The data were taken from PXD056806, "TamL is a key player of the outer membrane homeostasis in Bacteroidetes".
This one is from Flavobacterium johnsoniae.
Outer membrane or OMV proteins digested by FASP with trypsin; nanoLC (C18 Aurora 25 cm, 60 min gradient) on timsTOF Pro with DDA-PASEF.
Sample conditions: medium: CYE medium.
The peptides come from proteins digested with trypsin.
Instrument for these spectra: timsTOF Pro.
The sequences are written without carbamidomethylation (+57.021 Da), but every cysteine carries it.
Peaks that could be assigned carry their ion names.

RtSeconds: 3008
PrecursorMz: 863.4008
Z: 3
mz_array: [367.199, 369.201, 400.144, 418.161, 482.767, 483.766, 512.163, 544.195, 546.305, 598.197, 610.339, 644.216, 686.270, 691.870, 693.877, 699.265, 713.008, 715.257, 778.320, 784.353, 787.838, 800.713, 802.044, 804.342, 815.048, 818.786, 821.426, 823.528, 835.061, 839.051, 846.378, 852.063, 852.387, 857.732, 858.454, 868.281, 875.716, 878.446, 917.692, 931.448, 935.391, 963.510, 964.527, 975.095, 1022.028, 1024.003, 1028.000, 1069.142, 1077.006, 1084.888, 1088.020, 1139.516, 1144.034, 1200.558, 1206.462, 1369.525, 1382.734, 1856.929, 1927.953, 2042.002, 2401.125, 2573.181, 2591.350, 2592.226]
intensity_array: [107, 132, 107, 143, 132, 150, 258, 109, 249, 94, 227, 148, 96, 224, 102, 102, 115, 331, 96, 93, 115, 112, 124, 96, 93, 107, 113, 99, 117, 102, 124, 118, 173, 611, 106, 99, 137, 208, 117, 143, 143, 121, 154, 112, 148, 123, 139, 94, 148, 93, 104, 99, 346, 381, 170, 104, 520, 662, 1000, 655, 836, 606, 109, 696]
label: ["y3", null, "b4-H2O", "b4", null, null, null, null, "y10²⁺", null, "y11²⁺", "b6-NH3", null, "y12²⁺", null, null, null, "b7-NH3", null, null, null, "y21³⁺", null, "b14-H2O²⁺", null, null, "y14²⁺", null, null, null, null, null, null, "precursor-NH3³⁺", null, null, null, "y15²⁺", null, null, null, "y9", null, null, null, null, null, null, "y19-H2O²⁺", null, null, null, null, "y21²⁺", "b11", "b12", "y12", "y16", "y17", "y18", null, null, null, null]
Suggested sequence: STNDENATNQMYQKPN[+0.9840]GTLLGYK, probability 0.85
Modified residues: deamidation on N16 | Formula: C109H170N30O41S | Cleavages seen: 12 of 22 | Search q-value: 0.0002 | Protein's organism: Flavobacterium johnsoniae